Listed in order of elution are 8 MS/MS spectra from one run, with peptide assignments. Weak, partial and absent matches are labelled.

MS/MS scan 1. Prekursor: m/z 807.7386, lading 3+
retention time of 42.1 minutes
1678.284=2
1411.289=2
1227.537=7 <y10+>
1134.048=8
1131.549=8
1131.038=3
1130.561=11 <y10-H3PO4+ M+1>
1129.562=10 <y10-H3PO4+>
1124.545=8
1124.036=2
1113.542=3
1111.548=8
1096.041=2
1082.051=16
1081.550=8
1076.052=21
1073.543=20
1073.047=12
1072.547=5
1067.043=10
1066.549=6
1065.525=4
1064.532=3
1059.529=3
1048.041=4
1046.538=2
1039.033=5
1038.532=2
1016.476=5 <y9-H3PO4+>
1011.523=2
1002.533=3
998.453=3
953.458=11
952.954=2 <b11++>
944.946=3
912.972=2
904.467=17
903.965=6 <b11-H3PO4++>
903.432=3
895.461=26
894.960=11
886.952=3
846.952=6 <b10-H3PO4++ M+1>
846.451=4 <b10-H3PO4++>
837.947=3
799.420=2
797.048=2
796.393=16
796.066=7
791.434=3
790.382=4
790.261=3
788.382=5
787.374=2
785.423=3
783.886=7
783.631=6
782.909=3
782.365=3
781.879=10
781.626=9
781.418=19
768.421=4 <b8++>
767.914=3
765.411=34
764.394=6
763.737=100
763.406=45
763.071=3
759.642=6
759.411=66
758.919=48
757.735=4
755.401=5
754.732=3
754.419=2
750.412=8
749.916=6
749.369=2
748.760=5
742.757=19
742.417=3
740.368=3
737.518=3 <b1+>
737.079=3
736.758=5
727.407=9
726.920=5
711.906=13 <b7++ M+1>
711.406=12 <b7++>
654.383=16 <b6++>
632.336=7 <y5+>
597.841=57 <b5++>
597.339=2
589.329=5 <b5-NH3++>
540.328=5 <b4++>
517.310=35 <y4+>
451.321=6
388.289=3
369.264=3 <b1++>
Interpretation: (tmtpro)-K(tmtpro)NNNDINNSS(ph)DTLQR
Posterior probability: 60%
Not ruled out: (tmtpro)-K(tmtpro)NNNDINNS(ph)SDTLQR (40%)
The peaks do not settle the modification site.
Protein: Tyrosine kinase-like protein (PF3D7_1349300, Q8IDK6); Protein positions: 1530-1544

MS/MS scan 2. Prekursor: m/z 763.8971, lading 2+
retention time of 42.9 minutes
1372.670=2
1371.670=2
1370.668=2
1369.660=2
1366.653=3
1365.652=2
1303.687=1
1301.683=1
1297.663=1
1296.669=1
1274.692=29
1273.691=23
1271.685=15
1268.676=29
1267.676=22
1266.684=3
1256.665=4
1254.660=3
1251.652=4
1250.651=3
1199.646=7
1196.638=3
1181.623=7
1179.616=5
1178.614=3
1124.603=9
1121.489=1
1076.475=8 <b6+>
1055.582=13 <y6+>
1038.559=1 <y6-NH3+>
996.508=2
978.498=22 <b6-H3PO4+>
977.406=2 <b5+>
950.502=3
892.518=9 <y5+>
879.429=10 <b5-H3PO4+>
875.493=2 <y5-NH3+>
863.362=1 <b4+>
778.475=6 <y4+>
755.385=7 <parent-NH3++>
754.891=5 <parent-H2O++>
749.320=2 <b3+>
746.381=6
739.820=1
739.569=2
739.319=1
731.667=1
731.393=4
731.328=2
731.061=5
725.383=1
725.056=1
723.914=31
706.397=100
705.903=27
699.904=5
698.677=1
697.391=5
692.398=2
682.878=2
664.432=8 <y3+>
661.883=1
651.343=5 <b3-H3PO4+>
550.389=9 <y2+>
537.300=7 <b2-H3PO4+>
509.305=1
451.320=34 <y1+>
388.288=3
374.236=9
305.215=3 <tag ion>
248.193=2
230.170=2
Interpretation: (tmtpro)-S(ph)YNNNVK(tmtpro)
Posterior probability: 99%
Formula: C51[13C]14H106N13[15N]4O22P; Theoretical neutral mass: 1525.7787 Da; Share of listed intensity explained: 28%; Cleavages seen: 6 of 6; Protein: Serine/threonine protein kinase (PF3D7_1443000, Q8IL41); Protein positions: 990-996

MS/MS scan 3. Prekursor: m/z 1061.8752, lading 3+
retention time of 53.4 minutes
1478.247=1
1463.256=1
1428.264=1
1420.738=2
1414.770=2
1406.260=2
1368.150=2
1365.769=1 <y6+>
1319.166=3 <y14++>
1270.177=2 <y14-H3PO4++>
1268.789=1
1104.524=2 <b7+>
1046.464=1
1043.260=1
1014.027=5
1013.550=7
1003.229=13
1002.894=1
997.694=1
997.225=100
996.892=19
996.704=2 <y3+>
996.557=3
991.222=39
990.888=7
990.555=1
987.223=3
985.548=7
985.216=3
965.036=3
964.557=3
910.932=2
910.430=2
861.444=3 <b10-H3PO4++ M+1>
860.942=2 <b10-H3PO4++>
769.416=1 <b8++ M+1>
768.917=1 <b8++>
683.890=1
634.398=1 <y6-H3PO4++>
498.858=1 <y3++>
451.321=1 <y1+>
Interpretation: (tmtpro)-NQNENAEK(tmtpro)S(ph)DS(ph)SDLK(tmtpro)K(tmtpro)
Posterior probability: 45%
Not ruled out: (tmtpro)-NQNENAEK(tmtpro)S(ph)DSS(ph)DLK(tmtpro)K(tmtpro) (45%)
The peaks do not settle the modification site.
Protein: H/ACA ribonucleoprotein complex subunit 4, putative (PF3D7_1417500, Q8ILS0); Protein positions: 445-460

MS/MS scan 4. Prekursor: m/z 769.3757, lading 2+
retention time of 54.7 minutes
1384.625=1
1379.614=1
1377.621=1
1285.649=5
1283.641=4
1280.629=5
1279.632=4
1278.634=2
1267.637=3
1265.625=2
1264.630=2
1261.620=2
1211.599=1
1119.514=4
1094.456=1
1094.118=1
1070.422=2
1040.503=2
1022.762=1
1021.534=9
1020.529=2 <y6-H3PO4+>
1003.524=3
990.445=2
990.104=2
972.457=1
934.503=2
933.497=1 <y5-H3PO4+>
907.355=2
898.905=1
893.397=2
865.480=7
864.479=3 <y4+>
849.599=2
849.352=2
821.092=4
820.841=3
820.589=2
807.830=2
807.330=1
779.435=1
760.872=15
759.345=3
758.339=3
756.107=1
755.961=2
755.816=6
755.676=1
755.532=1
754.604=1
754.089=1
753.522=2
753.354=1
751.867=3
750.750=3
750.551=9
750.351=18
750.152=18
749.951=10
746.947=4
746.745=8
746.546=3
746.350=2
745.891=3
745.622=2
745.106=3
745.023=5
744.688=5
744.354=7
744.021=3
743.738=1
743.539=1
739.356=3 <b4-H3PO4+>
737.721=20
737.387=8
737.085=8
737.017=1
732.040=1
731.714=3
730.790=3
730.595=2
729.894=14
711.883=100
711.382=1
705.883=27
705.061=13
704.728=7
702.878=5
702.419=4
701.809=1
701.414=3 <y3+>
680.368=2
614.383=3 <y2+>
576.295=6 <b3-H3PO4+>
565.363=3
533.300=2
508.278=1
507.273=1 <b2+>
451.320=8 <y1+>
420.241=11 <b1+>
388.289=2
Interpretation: (tmtpro)-DSS(ph)YSYK(tmtpro)
Posterior probability: 90%
Formula: C53[13C]14H103N10[15N]4O24P; Theoretical neutral mass: 1536.7358 Da; Share of listed intensity explained: 8%; Cleavages seen: 6 of 6; Protein: Uncharacterized protein (PF3D7_0923400, Q8I2S2); Protein positions: 120-126

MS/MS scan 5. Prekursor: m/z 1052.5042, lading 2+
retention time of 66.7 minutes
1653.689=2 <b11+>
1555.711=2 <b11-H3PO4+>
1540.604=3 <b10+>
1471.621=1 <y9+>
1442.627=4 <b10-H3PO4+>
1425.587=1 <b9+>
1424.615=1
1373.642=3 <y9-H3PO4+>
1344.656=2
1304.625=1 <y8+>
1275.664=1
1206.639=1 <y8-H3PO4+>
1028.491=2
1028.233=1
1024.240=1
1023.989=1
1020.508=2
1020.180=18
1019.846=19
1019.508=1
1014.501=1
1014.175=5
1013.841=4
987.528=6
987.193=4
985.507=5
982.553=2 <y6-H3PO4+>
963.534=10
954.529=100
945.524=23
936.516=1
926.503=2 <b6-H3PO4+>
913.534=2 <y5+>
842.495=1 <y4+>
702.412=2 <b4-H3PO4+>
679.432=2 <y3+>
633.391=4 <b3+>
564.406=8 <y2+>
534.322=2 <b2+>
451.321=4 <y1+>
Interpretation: (tmtpro)-TQVS(ph)SHS(ph)AYDLK(tmtpro)
Posterior probability: 95%
Formula: C73[13C]14H142N18[15N]4O33P2; Theoretical neutral mass: 2102.9936 Da; Share of listed intensity explained: 18%; Cleavages seen: 8 of 11; Protein: Trophozoite stage antigen (PF3D7_0318700, Q9NDU5); Protein positions: 37-48

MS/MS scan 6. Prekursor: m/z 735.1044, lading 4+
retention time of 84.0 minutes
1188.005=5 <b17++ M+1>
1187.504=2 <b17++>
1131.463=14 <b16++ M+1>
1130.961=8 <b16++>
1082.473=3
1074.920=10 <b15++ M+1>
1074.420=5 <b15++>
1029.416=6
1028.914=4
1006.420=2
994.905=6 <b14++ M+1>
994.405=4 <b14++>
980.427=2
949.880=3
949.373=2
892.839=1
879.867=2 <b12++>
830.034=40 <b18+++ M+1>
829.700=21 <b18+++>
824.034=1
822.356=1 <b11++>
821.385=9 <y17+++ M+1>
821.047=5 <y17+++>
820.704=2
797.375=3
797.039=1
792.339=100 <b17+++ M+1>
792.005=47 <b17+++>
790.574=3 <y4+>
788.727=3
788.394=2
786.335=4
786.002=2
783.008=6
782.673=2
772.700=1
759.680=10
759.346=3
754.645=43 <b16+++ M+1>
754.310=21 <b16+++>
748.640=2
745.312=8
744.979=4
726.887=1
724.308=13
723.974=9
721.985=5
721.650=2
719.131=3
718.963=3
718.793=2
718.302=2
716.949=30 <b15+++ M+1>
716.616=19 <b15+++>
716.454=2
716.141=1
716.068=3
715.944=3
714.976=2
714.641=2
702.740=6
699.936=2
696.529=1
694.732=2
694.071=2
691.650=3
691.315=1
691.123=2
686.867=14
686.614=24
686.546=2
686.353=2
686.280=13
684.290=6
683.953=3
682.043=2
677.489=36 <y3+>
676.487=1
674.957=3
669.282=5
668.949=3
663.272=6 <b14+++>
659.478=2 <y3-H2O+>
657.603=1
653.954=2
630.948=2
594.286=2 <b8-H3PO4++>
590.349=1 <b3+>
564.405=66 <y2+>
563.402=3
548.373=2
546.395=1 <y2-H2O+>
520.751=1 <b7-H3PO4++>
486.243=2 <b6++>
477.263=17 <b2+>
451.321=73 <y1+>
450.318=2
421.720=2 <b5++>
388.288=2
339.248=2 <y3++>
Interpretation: (tmtpro)-GDIHDES(ph)FSRDDNDC(cam)ILLK(tmtpro)
Posterior probability: 95%
Formula: C109[13C]14H196N29[15N]4O45PS; Theoretical neutral mass: 2936.3872 Da; Share of listed intensity explained: 71%; Cleavages seen: 11 of 18; Protein: Protein kinase, putative (PF3D7_0203100, O96134); Protein positions: 1553-1571

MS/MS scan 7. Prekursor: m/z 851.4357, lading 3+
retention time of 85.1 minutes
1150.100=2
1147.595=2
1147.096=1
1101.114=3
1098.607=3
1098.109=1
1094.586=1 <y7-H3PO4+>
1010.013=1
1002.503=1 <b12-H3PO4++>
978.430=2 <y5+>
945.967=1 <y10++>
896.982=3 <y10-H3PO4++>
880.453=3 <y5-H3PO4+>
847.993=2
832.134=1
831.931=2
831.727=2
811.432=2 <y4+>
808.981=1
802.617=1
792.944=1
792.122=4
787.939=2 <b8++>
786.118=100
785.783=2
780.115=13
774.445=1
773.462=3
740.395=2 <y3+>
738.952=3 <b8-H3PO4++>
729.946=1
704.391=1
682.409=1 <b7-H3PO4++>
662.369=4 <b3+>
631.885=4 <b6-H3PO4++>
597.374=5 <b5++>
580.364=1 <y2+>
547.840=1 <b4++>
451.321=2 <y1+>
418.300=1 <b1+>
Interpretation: (tmtpro)-IEDK(tmtpro)VS(ph)TIS(ph)AC(cam)EK(tmtpro)
Posterior probability: 98%
Formula: C85[13C]21H183N19[15N]6O39P2S; Theoretical neutral mass: 2551.2828 Da; Share of listed intensity explained: 21%; Cleavages seen: 9 of 12; Protein: Uncharacterized protein (PF3D7_1435600, Q8ILA8); Protein positions: 837-849

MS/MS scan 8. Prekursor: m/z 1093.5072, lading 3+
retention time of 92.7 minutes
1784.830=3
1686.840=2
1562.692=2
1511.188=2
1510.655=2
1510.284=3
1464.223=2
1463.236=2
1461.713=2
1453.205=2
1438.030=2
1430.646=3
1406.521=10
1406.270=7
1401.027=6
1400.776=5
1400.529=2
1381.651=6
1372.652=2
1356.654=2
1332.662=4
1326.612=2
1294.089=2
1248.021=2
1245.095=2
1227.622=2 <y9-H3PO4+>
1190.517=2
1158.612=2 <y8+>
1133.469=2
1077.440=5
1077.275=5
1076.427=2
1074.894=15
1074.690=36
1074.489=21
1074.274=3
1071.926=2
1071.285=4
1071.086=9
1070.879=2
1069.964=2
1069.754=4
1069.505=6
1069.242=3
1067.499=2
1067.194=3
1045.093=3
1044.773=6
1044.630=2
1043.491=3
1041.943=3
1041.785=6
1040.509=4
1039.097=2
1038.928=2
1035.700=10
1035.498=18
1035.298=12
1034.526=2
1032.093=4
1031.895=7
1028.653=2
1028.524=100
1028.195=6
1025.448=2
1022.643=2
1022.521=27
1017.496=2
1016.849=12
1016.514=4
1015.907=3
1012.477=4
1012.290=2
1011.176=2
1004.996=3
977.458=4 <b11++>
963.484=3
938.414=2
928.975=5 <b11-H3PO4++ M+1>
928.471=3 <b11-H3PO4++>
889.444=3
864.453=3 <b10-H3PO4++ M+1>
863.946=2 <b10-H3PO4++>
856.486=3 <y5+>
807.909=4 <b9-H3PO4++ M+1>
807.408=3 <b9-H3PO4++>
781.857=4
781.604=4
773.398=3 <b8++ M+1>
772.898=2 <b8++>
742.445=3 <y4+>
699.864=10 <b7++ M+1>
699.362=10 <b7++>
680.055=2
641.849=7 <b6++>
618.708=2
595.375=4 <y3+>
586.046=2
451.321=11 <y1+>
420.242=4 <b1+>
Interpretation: (tmtpro)-DSNK(tmtpro)NDDFS(ph)LES(ph)TSNNFGSK(tmtpro)
Posterior probability: 55%
Not ruled out: (tmtpro)-DSNK(tmtpro)NDDFS(ph)LESTS(ph)NNFGSK(tmtpro) (25%); (tmtpro)-DSNK(tmtpro)NDDFS(ph)LEST(ph)SNNFGSK(tmtpro) (5%)
The peaks do not settle the modification site.
Protein: Uncharacterized protein (PF3D7_1014900, Q8IJP6); Protein positions: 9-28

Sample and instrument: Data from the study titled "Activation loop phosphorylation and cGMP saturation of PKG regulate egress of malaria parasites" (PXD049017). Taxon: Plasmodium falciparum 3D7. Experimental condition: strain: 3D7; material: schizonts; treatment: compound 2 for 2 h then washout for 15 min; extract: phosphopeptides (SMOAC TiO2 and Fe-NTA), high pH reversed-phase fraction; tmt mix: PKG-GFP control, pkg T695A and pkg T695E lines (rapamycin treated), 3 biological x 2 technical replicates; fraction: 4. Proteolytic enzyme: trypsin. Tandem mass spectra were obtained on Orbitrap Eclipse by means of CID fragmentation.